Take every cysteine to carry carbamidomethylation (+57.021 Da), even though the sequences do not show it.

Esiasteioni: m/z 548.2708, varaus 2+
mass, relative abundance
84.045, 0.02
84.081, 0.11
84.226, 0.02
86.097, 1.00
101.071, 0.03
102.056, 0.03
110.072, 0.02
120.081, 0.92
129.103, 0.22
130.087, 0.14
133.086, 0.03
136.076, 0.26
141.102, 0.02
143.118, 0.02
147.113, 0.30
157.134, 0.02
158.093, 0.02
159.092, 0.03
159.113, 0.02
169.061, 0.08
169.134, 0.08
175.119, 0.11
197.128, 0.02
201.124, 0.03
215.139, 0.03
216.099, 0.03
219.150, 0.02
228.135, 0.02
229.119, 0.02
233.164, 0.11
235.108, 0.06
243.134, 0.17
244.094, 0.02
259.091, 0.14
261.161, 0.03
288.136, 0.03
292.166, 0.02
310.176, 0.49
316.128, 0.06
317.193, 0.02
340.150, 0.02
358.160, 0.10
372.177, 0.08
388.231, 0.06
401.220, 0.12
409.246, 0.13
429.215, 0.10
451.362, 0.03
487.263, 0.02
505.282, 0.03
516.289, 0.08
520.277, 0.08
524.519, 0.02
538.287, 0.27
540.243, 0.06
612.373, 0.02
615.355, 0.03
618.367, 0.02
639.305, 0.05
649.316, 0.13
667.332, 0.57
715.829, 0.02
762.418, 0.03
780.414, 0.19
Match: (pyro)-QGFLEEVYK (prob. 99%)
PTMs: cyclisation to pyroglutamate on the N-terminus; Chemical formula: C52H74N10O16; Mass error: -1.3 ppm; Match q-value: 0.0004; Measured neutral mass: 1094.527 Da
Ions assigned: 84.05 (a1), 84.08 (immonium K-NH3), 86.10 (immonium L/I), 101.07 (immonium Q), 102.06 (immonium E), 120.08 (immonium F), 129.10 (y1-H2O), 130.09 (y1-NH3), 136.08 (immonium Y), 147.11 (y1), 169.06 (b2), 201.12 (int EV-CO), 215.14 (int LE-CO), 229.12 (int EV), 233.16 (int FL-CO), 243.13 (int LE), 259.09 (int EE), 261.16 (int FL), 288.14 (a3), 292.17 (y2-H2O), 310.18 (y2), 316.13 (b3), 340.15 (int EEV-H2O), 358.16 (int EEV), 372.18 (int LEE), 401.22 (a4), 409.25 (y3), 429.22 (b4), 520.28 (y4-H2O), 538.29 (y4), 540.24 (b5-H2O), 649.32 (y5-H2O), 667.33 (y5), 780.41 (y6)

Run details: Organism of origin: Verticillium dahliae JR2. Sample conditions: strain: JR2; material: mycelium; medium: simulated xylem medium; time: 2 days; extract: GFP pull-down eluate. Proteins were proteolysed with trypsin. Acquired on Q Exactive HF. Multiply charged fragments may be listed at their singly charged m/z, since the data were charge-deconvoluted.